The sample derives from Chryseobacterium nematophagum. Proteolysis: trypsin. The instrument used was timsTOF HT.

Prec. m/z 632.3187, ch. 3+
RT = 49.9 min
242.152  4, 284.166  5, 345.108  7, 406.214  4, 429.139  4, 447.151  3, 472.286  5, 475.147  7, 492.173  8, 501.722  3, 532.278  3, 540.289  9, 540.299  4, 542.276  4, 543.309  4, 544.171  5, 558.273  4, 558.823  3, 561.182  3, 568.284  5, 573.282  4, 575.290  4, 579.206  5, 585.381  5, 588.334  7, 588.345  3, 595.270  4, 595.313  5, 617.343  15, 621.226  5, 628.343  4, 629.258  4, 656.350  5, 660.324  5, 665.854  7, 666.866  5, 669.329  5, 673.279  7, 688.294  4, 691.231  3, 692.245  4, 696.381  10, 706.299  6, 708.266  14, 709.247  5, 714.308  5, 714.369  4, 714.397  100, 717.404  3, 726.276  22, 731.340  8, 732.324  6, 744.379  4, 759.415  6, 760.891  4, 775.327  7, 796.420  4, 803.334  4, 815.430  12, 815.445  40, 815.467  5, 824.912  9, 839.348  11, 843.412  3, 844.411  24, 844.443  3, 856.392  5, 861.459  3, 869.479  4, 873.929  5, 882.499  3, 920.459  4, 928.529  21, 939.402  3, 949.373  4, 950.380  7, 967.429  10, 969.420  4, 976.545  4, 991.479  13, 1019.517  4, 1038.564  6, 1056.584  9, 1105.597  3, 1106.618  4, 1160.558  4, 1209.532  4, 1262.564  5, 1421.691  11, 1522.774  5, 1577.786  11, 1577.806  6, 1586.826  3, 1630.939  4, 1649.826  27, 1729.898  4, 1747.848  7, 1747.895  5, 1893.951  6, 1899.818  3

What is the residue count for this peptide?
The peptide has 16 residues.

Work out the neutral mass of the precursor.
Neutral mass = 3 × (m/z − 1.00728) = 1893.934 Da.

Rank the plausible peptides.
FNDDFSLQLTPSFVHK
Assignment confidence: 0.99

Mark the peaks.
242.152: LQ internal | 345.108: NDD internal | 475.147: b4-NH3 | 492.173: b4 | 617.343: y5 | 621.226: b5-H2O | 696.381: y6-H2O | 708.266: b6-H2O | 709.247: b6-NH3 | 714.397: y6 | 726.276: b6 | 815.445: y7 | 928.529: y8 | 967.429: b8 | 1056.584: y9
Looks chimeric with: FVAGVTDVSKEMGGIQEK [z=3] - 1019.517: y9 | 1421.691: y13 | 1577.786: y15 | 1747.895: y17